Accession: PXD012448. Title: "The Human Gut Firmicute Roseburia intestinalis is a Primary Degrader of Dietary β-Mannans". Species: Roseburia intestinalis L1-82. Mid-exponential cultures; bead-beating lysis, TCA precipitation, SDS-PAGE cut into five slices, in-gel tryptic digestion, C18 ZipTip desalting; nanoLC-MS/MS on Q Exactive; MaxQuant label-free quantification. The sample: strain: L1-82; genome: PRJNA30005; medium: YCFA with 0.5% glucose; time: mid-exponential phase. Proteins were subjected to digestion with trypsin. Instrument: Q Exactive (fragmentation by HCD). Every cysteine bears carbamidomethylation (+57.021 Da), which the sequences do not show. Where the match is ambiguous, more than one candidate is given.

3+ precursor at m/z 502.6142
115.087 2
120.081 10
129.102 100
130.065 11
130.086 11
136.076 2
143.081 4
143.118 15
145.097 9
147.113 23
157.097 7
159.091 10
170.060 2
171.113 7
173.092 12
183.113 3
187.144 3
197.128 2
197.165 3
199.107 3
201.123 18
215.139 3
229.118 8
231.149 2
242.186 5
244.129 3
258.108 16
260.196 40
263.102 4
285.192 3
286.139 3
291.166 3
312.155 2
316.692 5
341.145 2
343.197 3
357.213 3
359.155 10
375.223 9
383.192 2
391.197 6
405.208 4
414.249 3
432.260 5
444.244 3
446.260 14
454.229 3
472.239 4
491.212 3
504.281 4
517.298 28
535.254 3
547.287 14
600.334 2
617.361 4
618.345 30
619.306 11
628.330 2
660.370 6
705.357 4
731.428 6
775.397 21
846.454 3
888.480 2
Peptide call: GVKFDIDLTAADLK
Confidence: 0.99
Alternative assignments: none close
Theoretical neutral mass: 1504.8137 Da | Precursor mass error: +4.7 ppm | Intensity explained: 79% | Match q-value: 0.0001 | Protein's organism: Roseburia intestinalis | Observed mass: 1504.821 Da | Order taken from the database: G1-V2
Fragment annotation: AA-CO internal 115.087 | imm(F) 120.081 | a2 129.102 | y1-NH3 130.086 | AA internal 143.081 | TA-CO internal 145.097 | y1 147.113 | b2 157.097 | TA internal 173.092 | LT-CO internal 187.144 | LT-H2O internal 197.128 | DI-CO internal 201.123 | LT internal 215.139 | DI internal 229.118 | y2-H2O 242.186 | TAA internal 244.129 | AAD internal 258.108 | y2 260.196 | FD internal 263.102 | b3 285.192 | y3-H2O 357.213 | TAAD internal 359.155 | y3 375.223 | KFD internal 391.197 | b4-H2O 414.249 | b4 432.260 | y4 446.260 | FDID internal 491.212 | KFDI internal 504.281 | y5 517.298 | b5 547.287 | y6-H2O 600.334 | y6 618.345 | b6 660.370 | y7 731.428 | b7 775.397 | y8 846.454 | b8 888.480